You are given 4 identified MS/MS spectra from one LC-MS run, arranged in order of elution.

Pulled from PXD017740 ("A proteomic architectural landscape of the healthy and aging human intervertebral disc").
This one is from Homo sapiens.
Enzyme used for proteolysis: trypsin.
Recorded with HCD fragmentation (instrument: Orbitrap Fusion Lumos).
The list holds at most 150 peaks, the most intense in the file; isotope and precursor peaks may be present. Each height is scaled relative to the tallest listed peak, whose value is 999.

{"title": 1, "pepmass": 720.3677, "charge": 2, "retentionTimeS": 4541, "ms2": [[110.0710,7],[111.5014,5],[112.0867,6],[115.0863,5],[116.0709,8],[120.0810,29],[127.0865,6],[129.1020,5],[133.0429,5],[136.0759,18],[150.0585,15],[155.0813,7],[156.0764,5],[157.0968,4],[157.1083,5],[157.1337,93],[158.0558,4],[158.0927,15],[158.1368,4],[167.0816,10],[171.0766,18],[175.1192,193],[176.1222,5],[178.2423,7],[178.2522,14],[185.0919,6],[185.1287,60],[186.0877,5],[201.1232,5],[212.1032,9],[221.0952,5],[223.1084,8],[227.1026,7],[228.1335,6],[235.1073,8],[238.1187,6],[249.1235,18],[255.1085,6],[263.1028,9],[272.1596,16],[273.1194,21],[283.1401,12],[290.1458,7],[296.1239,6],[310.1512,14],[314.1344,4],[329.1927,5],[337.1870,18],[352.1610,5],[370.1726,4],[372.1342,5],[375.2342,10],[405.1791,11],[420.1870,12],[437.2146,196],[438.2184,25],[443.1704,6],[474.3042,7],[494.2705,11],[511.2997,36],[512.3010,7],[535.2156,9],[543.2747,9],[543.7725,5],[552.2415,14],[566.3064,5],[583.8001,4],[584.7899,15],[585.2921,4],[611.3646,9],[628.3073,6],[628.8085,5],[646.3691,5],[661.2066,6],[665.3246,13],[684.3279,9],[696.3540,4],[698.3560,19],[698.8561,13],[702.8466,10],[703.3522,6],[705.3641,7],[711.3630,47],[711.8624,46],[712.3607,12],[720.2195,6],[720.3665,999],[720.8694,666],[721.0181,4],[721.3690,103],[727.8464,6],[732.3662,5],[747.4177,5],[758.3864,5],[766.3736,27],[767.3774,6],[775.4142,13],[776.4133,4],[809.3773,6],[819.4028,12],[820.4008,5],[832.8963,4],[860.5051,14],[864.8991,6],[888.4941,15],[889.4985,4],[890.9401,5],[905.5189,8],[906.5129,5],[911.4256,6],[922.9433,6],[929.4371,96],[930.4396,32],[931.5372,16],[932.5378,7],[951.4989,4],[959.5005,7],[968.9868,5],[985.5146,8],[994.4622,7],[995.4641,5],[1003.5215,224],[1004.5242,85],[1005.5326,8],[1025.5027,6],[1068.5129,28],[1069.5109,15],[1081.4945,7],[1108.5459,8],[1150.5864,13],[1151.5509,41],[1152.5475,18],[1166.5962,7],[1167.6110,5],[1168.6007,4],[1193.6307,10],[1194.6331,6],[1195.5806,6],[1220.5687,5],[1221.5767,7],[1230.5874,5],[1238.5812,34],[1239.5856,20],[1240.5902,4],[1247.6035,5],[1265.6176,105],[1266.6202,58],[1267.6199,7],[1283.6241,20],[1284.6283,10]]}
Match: AIST[-18.0106]RYTLDFDR
How sure: 0.90
Formula: C64H98N18O20 | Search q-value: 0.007 | Neutral mass: 1438.721 Da | Stretches of unproven order: A1-I2
Matched peaks:
112.09 imm(R-NH3)
120.08 imm(F)
136.08 imm(Y)
157.11 y1-H2O
157.13 a2
158.09 y1-NH3
158.14 a2+i
171.08 internal ST[-18.0106]
175.12 y1
176.12 y1+i
185.13 b2
201.12 internal IS
235.11 internal DF-CO
263.10 internal DF
272.16 b3
273.12 y2-NH3
290.15 y2
337.19 b4-H2O
420.19 y3-NH3
437.21 y3
438.22 y3+i
494.27 b5-NH3
511.30 b5
512.30 b5+i
535.22 y4-NH3
543.27 y8²⁺
543.77 y8²⁺+i
552.24 y4
584.79 y9²⁺
585.29 y9²⁺+i
628.31 y10²⁺
628.81 y10²⁺+i
665.32 y5
711.36 parent-H2O²⁺
711.86 parent-H2O²⁺+i
712.36 parent-H2O²⁺+2i
720.37 parent²⁺
720.87 parent²⁺+i
721.37 parent²⁺+2i
747.42 a7
758.39 b7-NH3
766.37 y6
767.38 y6+i
775.41 b7
776.41 b7+i
860.51 a8
888.49 b8
889.50 b8+i
911.43 y7-H2O
929.44 y7
930.44 y7+i
985.51 b9-H2O
1003.52 b9
1004.52 b9+i
1005.53 b9+2i
1068.51 y8-NH3
1069.51 y8-NH3+i
1150.59 b10
1151.55 y9-NH3
1152.55 y9-NH3+i
1238.58 y10-NH3
1239.59 y10-NH3+i
1240.59 y10-NH3+2i
1247.60 b11-H2O
1265.62 b11
1266.62 b11+i
1267.62 b11+2i

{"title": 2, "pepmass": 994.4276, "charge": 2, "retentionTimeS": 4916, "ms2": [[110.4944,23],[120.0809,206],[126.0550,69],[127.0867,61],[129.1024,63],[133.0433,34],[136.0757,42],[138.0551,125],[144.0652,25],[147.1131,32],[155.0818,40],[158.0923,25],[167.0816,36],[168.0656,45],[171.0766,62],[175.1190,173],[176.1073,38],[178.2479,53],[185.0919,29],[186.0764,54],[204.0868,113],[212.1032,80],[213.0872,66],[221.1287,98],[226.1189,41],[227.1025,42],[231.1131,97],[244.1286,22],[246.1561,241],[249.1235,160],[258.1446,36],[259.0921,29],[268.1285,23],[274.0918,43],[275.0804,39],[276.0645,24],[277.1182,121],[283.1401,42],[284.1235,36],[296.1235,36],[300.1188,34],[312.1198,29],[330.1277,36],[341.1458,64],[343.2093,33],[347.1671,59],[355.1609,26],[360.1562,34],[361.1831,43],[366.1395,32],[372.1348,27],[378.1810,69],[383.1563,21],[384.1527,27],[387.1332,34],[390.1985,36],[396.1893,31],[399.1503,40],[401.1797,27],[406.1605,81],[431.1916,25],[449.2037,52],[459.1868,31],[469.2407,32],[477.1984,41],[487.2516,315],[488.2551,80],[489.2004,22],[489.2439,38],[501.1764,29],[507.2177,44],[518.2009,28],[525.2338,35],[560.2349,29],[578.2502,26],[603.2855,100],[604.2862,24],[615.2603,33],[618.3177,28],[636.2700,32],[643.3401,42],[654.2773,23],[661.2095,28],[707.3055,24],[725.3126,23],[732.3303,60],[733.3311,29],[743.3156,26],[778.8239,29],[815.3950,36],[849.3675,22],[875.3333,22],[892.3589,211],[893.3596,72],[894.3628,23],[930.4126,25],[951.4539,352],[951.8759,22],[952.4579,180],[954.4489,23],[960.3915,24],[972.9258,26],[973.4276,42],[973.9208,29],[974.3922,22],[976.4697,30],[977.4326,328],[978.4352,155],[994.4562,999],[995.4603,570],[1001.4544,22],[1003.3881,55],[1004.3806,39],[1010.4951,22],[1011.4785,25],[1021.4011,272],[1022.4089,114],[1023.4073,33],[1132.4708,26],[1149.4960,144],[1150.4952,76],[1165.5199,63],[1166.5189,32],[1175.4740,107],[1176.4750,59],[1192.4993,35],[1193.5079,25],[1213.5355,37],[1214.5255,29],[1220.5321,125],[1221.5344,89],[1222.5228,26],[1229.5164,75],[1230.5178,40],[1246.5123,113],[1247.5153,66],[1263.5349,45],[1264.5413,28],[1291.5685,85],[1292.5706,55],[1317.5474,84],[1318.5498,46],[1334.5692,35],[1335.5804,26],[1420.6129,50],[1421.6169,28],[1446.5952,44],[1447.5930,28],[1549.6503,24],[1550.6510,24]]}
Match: FTFEEAAK[+43.0058]EC[+57.0215]ENQDAR
How sure: 0.90
Formula: C82H122N24O32S | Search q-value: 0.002 | Neutral mass: 1986.841 Da | Stretches of unproven order: F1-T2
Matched peaks:
120.08 imm(F)
133.04 imm(C(cam))
158.09 y1-NH3
175.12 y1
221.13 a2
231.11 b2-H2O
246.16 y2
249.12 b2
312.12 internal EEA-H2O
330.13 internal EEA
361.18 y3
378.18 b3-H2O
396.19 b3
406.16 internal FEE
477.20 internal FEEA
489.24 y4
525.23 b4
603.29 y5
604.29 y5+i
636.27 b5-H2O
654.28 b5
707.31 b6-H2O
725.31 b6
732.33 y6
733.33 y6+i
875.33 y7-NH3
892.36 y7
893.36 y7+i
894.36 y7+2i
1003.39 y8-H2O
1021.40 y8
1022.41 y8+i
1023.41 y8+2i
1175.47 y9-NH3
1176.48 y9-NH3+i
1192.50 y9
1193.51 y9+i
1246.51 y10-NH3
1247.52 y10-NH3+i
1263.53 y10
1264.54 y10+i
1317.55 y11-NH3
1318.55 y11-NH3+i
1334.57 y11
1335.58 y11+i
1446.60 y12-NH3
1447.59 y12-NH3+i

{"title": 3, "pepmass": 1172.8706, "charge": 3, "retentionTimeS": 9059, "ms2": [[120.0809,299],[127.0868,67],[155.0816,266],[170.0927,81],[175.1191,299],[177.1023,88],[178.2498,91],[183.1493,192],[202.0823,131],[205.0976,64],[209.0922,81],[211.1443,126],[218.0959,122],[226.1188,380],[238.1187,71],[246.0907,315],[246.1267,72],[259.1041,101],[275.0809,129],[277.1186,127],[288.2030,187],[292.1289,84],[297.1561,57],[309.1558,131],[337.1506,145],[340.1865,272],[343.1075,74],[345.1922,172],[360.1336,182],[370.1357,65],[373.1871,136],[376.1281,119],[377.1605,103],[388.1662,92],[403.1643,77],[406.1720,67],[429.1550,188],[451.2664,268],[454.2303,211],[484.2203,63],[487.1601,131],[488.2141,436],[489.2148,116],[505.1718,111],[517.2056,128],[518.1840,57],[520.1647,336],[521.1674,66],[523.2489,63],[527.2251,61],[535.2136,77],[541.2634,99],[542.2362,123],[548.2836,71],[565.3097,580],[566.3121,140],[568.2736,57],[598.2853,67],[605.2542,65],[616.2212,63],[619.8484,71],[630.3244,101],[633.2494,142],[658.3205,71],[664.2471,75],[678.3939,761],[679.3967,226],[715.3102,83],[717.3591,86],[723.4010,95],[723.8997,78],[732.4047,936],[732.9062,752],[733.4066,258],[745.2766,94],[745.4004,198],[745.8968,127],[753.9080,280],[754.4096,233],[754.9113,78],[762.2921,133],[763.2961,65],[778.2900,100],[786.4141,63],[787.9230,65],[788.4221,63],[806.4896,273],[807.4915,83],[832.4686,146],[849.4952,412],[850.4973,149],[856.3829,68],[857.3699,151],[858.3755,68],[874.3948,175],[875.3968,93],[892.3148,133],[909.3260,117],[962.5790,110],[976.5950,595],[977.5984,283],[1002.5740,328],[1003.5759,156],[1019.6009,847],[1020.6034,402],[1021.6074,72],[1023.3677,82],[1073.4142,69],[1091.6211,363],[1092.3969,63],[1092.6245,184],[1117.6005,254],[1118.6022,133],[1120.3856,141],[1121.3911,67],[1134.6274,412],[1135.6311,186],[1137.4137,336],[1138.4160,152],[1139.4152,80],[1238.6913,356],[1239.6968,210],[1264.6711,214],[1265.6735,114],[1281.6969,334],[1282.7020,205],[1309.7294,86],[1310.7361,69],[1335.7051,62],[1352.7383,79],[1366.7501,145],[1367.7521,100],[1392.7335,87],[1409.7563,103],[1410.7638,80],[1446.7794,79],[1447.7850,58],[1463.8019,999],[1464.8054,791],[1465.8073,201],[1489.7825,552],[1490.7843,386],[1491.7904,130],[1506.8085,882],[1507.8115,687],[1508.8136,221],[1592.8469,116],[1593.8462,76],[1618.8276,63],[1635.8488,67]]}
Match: NMNC[+57.0215]IEM[+15.9949]GGNPLENSGFEPGAFDGLK[+43.0058]LNYLR
How sure: 0.90
Formula: C150H230N42O50S3 | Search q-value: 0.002 | Neutral mass: 3515.590 Da | Stretches of unproven order: N1-M2, P11-F17
Matched peaks:
120.08 imm(F)
127.09 internal PG-CO
155.08 internal PG
175.12 y1
177.10 internal GF-CO
183.15 internal PL-CO
202.08 internal NS
205.10 internal GF
211.14 internal PL
218.10 a2
226.12 internal PGA
246.09 b2
259.10 internal NSG
275.08 internal NC[+57.0215]
277.12 internal FE
288.20 y2
292.13 internal SGF
340.19 internal PLE
343.11 b3-NH3
360.13 b3
373.19 internal PGAF
376.13 internal M[+15.9949]GGN
388.17 internal NC[+57.0215]I
403.16 internal C[+57.0215]IE
406.17 internal NSGF
451.27 y3
454.23 internal NPLE
488.21 internal PGAFD
489.21 internal PGAFD+i
517.21 internal NC[+57.0215]IE
520.16 b4
521.17 b4+i
541.26 internal PLENS
548.28 y4-NH3
565.31 y4
566.31 y4+i
598.29 internal PLENSG
605.25 a5
616.22 b5-NH3
633.25 b5
678.39 y5
679.40 y5+i
745.40 y13-NH3²⁺
745.90 y13-NH3²⁺+i
753.91 y13²⁺
754.41 y13²⁺+i
754.91 y13²⁺+2i
762.29 b6
763.30 b6+i
832.47 y6-NH3
849.50 y6
850.50 y6+i
909.33 b7
962.58 y7
1002.57 y8-NH3
1003.58 y8-NH3+i
1019.60 y8
1020.60 y8+i
1021.61 y8+2i
1023.37 b9
1073.41 b10-CH4SO
1117.60 y9-NH3
1118.60 y9-NH3+i
1120.39 b10-NH3
1121.39 b10-NH3+i
1134.63 y9
1135.63 y9+i
1137.41 b10
1138.42 b10+i
1139.42 b10+2i
1264.67 y10-NH3
1265.67 y10-NH3+i
1281.70 y10
1282.70 y10+i
1335.71 y11-NH3
1352.74 y11
1392.73 y12-NH3
1409.76 y12
1410.76 y12+i
1489.78 y13-NH3
1490.78 y13-NH3+i
1491.79 y13-NH3+2i
1506.81 y13
1507.81 y13+i
1508.81 y13+2i
1618.83 y14-NH3
1635.85 y14

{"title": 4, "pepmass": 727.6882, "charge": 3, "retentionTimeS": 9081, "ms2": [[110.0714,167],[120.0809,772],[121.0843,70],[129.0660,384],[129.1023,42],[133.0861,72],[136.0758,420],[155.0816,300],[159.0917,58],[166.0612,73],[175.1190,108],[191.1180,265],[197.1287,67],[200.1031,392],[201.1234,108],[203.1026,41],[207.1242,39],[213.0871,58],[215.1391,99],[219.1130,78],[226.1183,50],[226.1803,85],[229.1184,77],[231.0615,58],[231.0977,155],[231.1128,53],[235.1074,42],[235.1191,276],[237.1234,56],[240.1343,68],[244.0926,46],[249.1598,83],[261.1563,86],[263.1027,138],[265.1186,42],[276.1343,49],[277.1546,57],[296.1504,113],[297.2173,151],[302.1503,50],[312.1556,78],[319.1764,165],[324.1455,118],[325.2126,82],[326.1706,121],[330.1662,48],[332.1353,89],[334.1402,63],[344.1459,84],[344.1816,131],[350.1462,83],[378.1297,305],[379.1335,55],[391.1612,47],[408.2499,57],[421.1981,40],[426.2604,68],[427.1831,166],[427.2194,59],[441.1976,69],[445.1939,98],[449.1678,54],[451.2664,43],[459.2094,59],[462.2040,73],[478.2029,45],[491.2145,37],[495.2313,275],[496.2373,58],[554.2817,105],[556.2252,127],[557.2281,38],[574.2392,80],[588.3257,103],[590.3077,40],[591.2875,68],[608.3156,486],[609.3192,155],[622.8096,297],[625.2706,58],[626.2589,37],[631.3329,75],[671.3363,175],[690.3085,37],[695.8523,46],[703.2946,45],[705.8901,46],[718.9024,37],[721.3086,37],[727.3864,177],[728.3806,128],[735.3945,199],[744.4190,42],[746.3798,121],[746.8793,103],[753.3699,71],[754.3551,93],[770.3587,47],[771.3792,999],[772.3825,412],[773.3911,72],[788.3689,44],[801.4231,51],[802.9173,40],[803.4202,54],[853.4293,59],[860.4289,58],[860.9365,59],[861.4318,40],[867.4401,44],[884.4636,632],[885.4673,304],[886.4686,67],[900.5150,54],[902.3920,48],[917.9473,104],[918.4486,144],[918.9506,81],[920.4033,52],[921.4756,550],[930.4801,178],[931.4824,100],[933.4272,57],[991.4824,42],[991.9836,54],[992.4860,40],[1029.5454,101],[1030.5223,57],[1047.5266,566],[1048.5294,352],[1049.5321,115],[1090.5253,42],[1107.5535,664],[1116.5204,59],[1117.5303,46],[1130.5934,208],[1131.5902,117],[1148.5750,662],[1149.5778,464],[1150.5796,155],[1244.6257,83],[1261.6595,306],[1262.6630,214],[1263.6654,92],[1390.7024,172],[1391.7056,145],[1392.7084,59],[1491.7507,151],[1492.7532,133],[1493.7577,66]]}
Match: AGAFDDLTELTYLYLD[-18.0106]HNK
How sure: 0.85
Next best: another sequence or form [0.15]
Formula: C100H145N23O32 | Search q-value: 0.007 | Neutral mass: 2180.043 Da | Stretches of unproven order: A1-G2, D16-H17, N18-K19
Matched peaks:
110.07 imm(H)
120.08 imm(F)
121.08 imm(F)+i
129.07 b2
129.10 y1-H2O
136.08 imm(Y)
191.12 internal AF-CO
197.13 internal LT-H2O
200.10 b3
201.12 internal DL-CO
203.10 internal TE-CO
213.09 internal TE-H2O
215.14 internal LT
219.11 internal AF
229.12 internal DL
231.06 internal DD
231.10 internal TE
235.11 internal FD-CO
237.12 internal TY-CO
249.16 internal YL-CO
261.16 y2
263.10 internal FD
265.12 internal TY
276.13 internal GAF
277.15 internal YL
296.15 y5-NH3²⁺
312.16 internal DLT-H2O
326.17 internal LTE-H2O
330.17 internal DLT
334.14 internal AFD
344.15 internal DDL
344.18 internal LTE
378.13 internal FDD
379.13 internal FDD+i
391.16 internal GAFD
445.19 internal DDLT
449.17 internal AFDD
459.21 internal DLTE
478.20 y4-NH3
491.21 internal FDDL
495.23 y4
496.24 y4+i
590.31 y5-H2O
591.29 y5-NH3
608.32 y5
609.32 y5+i
631.33 y10²⁺
690.31 b7
695.85 y11²⁺
746.38 y12²⁺
746.88 y12²⁺+i
753.37 y6-H2O
754.36 y6-NH3
771.38 y6
772.38 y6+i
773.39 y6+2i
802.92 y13²⁺
803.42 y13²⁺+i
860.43 y14²⁺
860.94 y14²⁺+i
861.43 y14²⁺+2i
867.44 y7-NH3
884.46 y7
885.47 y7+i
886.47 y7+2i
902.39 b9-H2O
917.95 y15²⁺
918.45 y15²⁺+i
918.95 y15²⁺+2i
920.40 b9
991.48 y16²⁺
991.98 y16²⁺+i
992.49 y16²⁺+2i
1047.53 y8
1048.53 y8+i
1049.53 y8+2i
1116.52 b11-H2O
1117.53 b11-H2O+i
1148.58 y9
1149.58 y9+i
1150.58 y9+2i
1244.63 y10-NH3
1261.66 y10
1262.66 y10+i
1263.67 y10+2i
1390.70 y11
1391.71 y11+i
1392.71 y11+2i
1491.75 y12
1492.75 y12+i
1493.76 y12+2i